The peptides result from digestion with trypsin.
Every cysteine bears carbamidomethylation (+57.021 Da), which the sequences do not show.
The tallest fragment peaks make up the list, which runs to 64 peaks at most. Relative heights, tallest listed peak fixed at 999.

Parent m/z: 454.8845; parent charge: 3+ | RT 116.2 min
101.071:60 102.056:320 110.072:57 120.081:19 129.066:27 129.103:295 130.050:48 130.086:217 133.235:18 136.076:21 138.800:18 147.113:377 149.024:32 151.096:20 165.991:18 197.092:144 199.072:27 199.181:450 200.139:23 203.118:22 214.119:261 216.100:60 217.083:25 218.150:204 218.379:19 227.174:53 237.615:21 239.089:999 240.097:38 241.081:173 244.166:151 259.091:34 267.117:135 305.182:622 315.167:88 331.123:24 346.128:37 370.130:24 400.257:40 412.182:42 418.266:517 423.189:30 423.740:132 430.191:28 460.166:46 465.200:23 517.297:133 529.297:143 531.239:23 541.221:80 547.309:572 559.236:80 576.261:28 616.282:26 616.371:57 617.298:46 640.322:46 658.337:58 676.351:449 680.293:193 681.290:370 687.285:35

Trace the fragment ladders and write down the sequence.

For the precursor at m/z 454.8845 in charge state 3+, the neutral mass is 1361.632 Da.

We read the y series from the C-terminus, starting from water plus a proton (19.018):
y1 147.113: +128.095 = K
y2 218.150: +71.037 = A
y3 305.182: +87.032 = S
y4 418.266: +113.084 = L/I
y5 547.309: +129.043 = E
y6 676.351: +129.042 = E
MH+ - last y ion: 686.29 = an open gap

The b ladder begins at 1.007 (a proton) and is read from the N-terminus:
b2 214.119: +213.112 = a gap that fits G + R, or N + V (order open)
b3 315.167: +101.048 = T
b4 430.191: +115.024 = D
b5 559.236: +129.045 = E

Between the cleavages of b 559.236 and y 676.351, by the precursor mass: 128.06 = Q

Result: <gap 213.112>TDEQEELSAK, incomplete where a mass is shown. Each L may be isoleucine.

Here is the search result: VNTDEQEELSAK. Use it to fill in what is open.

VN accounts for the 213.112 gap (calc. 213.111).
Whole peptide: calculated 1361.631 Da, measured 1361.632.

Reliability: very high
Assignments:
m/z 101.071: Q immonium
m/z 102.056: E immonium
m/z 129.103: y1-H2O
m/z 130.086: y1-NH3
m/z 147.113: y1
m/z 197.092: b2-NH3
m/z 199.072: int TD-H2O
m/z 200.139: y2-H2O
m/z 214.119: b2
m/z 216.100: int NT
m/z 217.083: int TD
m/z 218.150: y2
m/z 241.081: int EE-H2O
m/z 259.091: int EE
m/z 305.182: y3
m/z 315.167: b3
m/z 331.123: int NTD
m/z 400.257: y4-H2O
m/z 412.182: b4-H2O
m/z 418.266: y4
m/z 430.191: b4
m/z 460.166: int NTDE
m/z 529.297: y5-H2O
m/z 531.239: a5
m/z 541.221: b5-H2O
m/z 547.309: y5
m/z 559.236: b5
m/z 658.337: y6-H2O
m/z 676.351: y6